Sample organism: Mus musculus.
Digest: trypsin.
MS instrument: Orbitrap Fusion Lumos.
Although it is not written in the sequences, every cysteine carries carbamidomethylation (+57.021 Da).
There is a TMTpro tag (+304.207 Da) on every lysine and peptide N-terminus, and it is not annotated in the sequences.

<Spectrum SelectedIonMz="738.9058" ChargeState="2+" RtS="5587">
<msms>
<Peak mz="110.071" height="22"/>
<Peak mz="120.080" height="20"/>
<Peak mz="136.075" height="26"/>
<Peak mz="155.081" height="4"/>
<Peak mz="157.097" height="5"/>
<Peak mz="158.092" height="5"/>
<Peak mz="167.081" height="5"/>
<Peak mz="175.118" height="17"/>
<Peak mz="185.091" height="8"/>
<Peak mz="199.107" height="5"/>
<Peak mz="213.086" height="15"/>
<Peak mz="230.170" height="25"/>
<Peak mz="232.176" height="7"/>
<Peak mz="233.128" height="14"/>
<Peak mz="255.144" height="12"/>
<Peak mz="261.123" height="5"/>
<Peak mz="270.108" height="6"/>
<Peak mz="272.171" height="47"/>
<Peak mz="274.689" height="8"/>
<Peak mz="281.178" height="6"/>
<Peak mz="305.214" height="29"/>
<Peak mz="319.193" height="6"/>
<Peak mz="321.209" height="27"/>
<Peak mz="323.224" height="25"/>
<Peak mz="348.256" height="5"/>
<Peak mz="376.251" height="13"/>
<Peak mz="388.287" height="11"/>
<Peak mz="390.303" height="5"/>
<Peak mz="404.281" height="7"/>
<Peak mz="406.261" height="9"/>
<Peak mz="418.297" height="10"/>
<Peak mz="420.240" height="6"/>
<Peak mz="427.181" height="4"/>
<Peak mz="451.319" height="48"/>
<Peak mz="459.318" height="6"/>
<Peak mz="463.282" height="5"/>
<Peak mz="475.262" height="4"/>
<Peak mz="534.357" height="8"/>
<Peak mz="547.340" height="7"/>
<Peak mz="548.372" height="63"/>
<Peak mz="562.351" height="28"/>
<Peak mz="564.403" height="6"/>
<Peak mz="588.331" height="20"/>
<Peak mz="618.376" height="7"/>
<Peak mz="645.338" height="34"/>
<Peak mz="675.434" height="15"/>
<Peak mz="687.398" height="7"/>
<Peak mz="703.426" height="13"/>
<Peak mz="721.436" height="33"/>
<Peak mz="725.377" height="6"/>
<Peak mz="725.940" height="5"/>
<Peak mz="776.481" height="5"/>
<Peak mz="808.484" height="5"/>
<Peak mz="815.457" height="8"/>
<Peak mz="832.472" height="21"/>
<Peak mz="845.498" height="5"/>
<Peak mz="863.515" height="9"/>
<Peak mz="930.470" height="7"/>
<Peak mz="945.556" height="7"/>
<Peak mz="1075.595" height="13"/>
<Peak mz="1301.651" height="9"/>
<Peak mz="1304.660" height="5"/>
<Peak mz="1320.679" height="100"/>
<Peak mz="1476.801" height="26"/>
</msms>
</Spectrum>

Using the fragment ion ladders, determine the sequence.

Precursor at m/z 738.9058 and 2+, hence neutral mass 1475.797 Da.

y fragments, read from the C-terminus, starting with one water and one proton (19.018):
y1 175.118: +156.100 = R
y2 272.171: +97.053 = P
y ion 645.338: +373.167 = residues left unassigned
y ion 930.470: +285.132 = a gap that may be E + R, or V + W (this step gives no order)
Difference between MH+ and the last y ion: 546.33 = a gap that may be E + L/I, after taking off the terminal +304.21 (this step gives no order)

Starting from a proton (1.007), the b series reads from the N-terminus:
b1 418.297: +417.290 = L/I with the terminal +304.21
b2 547.340: +129.043 = E
b3 618.376: +71.036 = A
b5 832.472: +214.096 = a gap that may be D + V (this step gives no order)
b6 945.556: +113.084 = L/I

The complement of y 272.171 lies 260.08 from b 945.556: a gap that may be E + M (this step gives no order)

Sequence with mass gaps: LEA[214.096]L[260.08]PR. L = Leu or Ile.

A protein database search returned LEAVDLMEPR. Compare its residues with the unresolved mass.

The gap of 214.096 is VD, calculated 214.095.
The gap of 260.08 is ME, calculated 260.083.
Calculated mass 1475.798 Da; observed 1475.797 Da.

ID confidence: firm
Explained peaks: 158.092: y1-NH3, 175.118: y1, 255.144: y2-NH3, 272.171: y2, 305.214: intact tag, 390.303: a1, 418.297: b1, 547.340: b2, 618.376: b3, 645.338: y5, 832.472: b5, 930.470: y8, 945.556: b6, 1476.801: precursor